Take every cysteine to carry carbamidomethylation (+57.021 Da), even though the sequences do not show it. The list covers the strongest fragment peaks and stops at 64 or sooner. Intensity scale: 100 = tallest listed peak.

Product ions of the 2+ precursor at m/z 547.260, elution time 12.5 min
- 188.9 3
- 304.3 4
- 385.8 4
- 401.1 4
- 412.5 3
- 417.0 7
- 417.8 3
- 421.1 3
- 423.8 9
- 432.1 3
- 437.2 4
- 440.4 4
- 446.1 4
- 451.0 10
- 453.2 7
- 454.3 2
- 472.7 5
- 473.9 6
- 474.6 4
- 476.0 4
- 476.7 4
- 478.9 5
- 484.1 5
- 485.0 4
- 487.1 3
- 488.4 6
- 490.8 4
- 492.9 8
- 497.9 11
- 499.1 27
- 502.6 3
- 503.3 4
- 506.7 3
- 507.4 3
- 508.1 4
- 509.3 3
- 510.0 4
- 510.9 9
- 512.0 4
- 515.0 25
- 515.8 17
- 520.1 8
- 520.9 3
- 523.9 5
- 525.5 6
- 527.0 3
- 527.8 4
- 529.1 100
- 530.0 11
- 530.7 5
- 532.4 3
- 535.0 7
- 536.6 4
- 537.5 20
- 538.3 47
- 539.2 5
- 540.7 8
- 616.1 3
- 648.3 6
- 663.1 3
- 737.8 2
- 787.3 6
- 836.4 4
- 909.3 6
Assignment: GSLSTEQSER 0.90
Modified residues: none
Monoisotopic mass: 1092.5047 Da
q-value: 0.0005
Species: Mus musculus
Residues whose order the peaks leave open: G1-L3, S4-T5, E6-S8, E9-R10
Peaks accounted for:
| m/z | ion |
|---|---|
| 304.3 | y2+ |
| 446.1 | b5+ |
| 538.3 | p-H2O++ |
| 648.3 | y5+ |
| 836.4 | y7+ |

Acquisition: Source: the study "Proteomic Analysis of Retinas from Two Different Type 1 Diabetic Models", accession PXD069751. Sample: Mus musculus. The sample: material: retina. Digest: trypsin. Instrument: Orbitrap Eclipse; fragmentation: CID. Low-resolution MS/MS; allow 0.5 m/z on fragment masses.